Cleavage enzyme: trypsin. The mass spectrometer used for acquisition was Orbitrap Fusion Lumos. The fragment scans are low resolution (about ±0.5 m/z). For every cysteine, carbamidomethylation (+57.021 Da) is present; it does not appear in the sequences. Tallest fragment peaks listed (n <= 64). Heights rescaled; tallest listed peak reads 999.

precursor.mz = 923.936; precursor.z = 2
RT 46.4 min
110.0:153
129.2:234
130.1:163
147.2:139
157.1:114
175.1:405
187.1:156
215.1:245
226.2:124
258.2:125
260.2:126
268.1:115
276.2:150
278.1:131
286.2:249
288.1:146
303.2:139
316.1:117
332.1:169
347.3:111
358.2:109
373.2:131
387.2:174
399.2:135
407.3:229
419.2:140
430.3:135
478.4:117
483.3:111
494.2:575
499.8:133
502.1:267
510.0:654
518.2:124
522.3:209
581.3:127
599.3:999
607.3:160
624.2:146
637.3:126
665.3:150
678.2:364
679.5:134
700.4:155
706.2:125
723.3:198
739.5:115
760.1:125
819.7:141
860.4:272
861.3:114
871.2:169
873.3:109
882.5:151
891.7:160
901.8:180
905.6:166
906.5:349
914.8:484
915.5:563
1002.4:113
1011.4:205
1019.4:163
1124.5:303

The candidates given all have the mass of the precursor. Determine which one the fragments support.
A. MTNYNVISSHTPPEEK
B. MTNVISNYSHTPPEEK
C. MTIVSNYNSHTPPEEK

The answer is A, MTNYNVISSHTPPEEK.

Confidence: 99%
Explained peaks: y1 (147.2) | y2 (276.2) | y4 (502.1) | y5 (599.3) | y6 (700.4) | y9 (1011.4) | y10 (1124.5) | b4 (510.0) | b5 (624.2) | b6 (723.3) | b2-18 (215.1) | b6-17 (706.2) | precursor-18^2 (914.8) | imm. H (110.0)